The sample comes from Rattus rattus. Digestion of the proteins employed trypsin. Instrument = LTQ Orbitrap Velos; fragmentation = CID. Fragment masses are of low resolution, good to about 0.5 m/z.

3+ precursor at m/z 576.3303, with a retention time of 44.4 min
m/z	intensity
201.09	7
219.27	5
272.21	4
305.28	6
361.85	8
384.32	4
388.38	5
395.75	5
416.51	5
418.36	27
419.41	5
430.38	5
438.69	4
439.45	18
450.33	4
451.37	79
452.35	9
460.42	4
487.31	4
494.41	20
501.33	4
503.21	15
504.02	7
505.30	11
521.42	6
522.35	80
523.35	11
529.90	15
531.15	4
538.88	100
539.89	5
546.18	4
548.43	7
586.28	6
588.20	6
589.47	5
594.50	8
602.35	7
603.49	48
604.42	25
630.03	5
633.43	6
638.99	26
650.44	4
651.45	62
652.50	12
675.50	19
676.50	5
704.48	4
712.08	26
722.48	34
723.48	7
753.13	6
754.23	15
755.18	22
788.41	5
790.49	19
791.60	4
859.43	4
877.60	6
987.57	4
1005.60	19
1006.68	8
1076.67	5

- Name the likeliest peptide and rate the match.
  (itraq8)-LSVADSQAEAK(itraq8)
ID confidence: 0.99

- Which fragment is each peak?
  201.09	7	n/a
219.27	5	n/a
272.21	4	n/a
305.28	6	n/a
361.85	8	y4++
384.32	4	n/a
388.38	5	n/a
395.75	5	b5++
416.51	5	n/a
418.36	27	b1
419.41	5	b1 isotope
430.38	5	n/a
438.69	4	n/a
439.45	18	b6++
450.33	4	n/a
451.37	79	y1
452.35	9	y1 isotope
460.42	4	n/a
487.31	4	n/a
494.41	20	b7-H2O++
501.33	4	n/a
503.21	15	b7++
504.02	7	n/a
505.30	11	b2
521.42	6	n/a
522.35	80	y2
523.35	11	y2 isotope
529.90	15	b8-H2O++
531.15	4	n/a
538.88	100	b8++
539.89	5	n/a
546.18	4	n/a
548.43	7	n/a
586.28	6	n/a
588.20	6	n/a
589.47	5	n/a
594.50	8	b9-H2O++
602.35	7	n/a
603.49	48	b9++
604.42	25	n/a
630.03	5	n/a
633.43	6	y3-H2O
638.99	26	b10++
650.44	4	n/a
651.45	62	y3
652.50	12	y3 isotope
675.50	19	b4
676.50	5	b4 isotope
704.48	4	y4-H2O
712.08	26	n/a
722.48	34	y4
723.48	7	y4 isotope
753.13	6	n/a
754.23	15	n/a
755.18	22	n/a
788.41	5	n/a
790.49	19	b5
791.60	4	b5 isotope
859.43	4	n/a
877.60	6	b6
987.57	4	b7-H2O
1005.60	19	b7
1006.68	8	b7 isotope
1076.67	5	b8